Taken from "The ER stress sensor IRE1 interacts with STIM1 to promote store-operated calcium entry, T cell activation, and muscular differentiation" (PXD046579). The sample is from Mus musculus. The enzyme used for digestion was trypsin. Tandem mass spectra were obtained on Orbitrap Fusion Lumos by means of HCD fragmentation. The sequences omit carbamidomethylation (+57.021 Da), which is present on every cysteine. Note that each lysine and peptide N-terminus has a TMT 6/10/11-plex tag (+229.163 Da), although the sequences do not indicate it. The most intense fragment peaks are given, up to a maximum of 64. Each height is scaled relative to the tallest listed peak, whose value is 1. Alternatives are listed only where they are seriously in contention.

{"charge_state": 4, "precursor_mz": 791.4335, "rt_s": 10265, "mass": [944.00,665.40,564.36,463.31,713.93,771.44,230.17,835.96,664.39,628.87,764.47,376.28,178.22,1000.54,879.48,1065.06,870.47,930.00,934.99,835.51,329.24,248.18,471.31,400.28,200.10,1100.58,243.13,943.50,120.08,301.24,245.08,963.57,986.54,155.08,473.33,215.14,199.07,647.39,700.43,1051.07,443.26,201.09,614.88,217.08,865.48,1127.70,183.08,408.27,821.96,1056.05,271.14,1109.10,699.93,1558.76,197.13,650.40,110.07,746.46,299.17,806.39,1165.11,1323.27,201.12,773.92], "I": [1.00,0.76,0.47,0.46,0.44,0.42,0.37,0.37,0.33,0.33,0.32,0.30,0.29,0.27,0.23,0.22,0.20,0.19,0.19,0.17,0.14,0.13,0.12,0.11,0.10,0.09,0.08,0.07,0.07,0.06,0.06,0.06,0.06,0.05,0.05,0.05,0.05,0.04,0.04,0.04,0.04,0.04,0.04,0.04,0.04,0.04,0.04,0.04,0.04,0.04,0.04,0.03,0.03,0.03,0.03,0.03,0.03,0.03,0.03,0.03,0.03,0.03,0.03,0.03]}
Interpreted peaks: {"EA-H2O internal": 183.08, "ES-H2O internal": 199.07, "AQ internal": 200.10, "EA internal": 201.09, "VT internal": 201.12, "EL-CO internal": 215.14, "ES internal": 217.08, "cleaved tag": 230.17, "EL internal": 243.13, "DE internal": 245.08, "AQA internal": 271.14, "QAV internal": 299.17, "a1": 301.24, "b1": 329.24, "y1": 376.28, "b2": 400.28, "y2": 463.31, "b5²⁺": 471.31, "y3": 564.36, "b7²⁺": 628.87, "y4-H2O": 647.39, "b8²⁺": 664.39, "y4": 665.40, "b9²⁺": 713.93, "y5-H2O": 746.46, "y5": 764.47, "b10²⁺": 771.44, "y6": 835.51, "b11²⁺": 835.96, "b12-H2O²⁺": 870.47, "b12²⁺": 879.48, "b13-H2O²⁺": 934.99, "b13²⁺": 944.00, "y7": 963.57, "b14²⁺": 1000.54, "b15-H2O²⁺": 1056.05, "b15²⁺": 1065.06, "b16²⁺": 1100.58, "b6": 1127.70}
Proposed peptide: VAPSKWEAVDESELEAQAVTTSK
Confidence: confident
Molecular formula: C131[13C]12H231N30[15N]3O46 | Calculated monoisotopic mass: 3161.7065 Da | Bond coverage: 20 of 22 | From protein: U2 snRNP-associated SURP motif-containing protein (U2surp, Q6NV83) | Residues: 756-778 | Taxon: Mus musculus